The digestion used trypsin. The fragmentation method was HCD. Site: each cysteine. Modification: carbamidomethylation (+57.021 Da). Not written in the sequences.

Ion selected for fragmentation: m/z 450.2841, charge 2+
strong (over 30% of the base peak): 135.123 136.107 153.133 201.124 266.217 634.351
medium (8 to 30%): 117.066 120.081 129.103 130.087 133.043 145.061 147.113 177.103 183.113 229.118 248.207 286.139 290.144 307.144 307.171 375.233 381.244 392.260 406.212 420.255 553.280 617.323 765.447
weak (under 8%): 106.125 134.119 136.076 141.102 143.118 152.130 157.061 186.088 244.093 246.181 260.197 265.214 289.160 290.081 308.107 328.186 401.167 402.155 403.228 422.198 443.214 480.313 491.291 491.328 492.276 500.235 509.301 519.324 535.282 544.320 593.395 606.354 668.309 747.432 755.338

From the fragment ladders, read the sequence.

The neutral mass calculated from the precursor m/z 450.2841 and charge 2+ is 898.554 Da.

Start at 19.018 (water plus a proton) and follow the y series from the C-terminus:
y1 153.133: +134.115 = K(+6.02)
y2 266.217: +113.084 = L/I
y3 381.244: +115.027 = D
y4 480.313: +99.069 = V
y5 593.395: +113.082 = L/I
y7 765.447: +172.052 = a gap (could be D + G, in either order)
Between the last y ion and the whole peptide (MH+): 134.11 = K(+6.02)

Start at 1.007 (a proton) and follow the b series from the N-terminus:
b ion 307.171: +306.164 = a stretch that the mass alone does not identify
b ion 420.255: +113.084 = L/I
b ion 519.324: +99.069 = V
b ion 634.351: +115.027 = D
b ion 747.432: +113.081 = L/I
Spacing between the final b ion and MH+ minus water: 134.12 = K(+6.02)

Partial sequence: K(+6)[172.052 Da]LVDLK(+6). L = Leu or Ile.

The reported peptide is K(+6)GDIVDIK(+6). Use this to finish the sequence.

GD accounts for the 172.052 gap (calc. 172.048).
Peptide mass: 898.553 Da (calculated).

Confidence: 0.99
Assignments: 135.123: y1-H2O | 136.107: y1-NH3 | 153.133: y1 | 248.207: y2-H2O | 266.217: y2 | 286.139: GDI internal | 289.160: b3-H2O | 290.144: b3-NH3 | 307.171: b3 | 328.186: DIV internal | 381.244: y3 | 392.260: a4 | 403.228: b4-NH3 | 420.255: b4 | 443.214: DIVD internal | 480.313: y4 | 491.328: a5 | 519.324: b5 | 593.395: y5 | 606.354: a6 | 617.323: b6-NH3 | 634.351: b6 | 747.432: b7 | 765.447: y7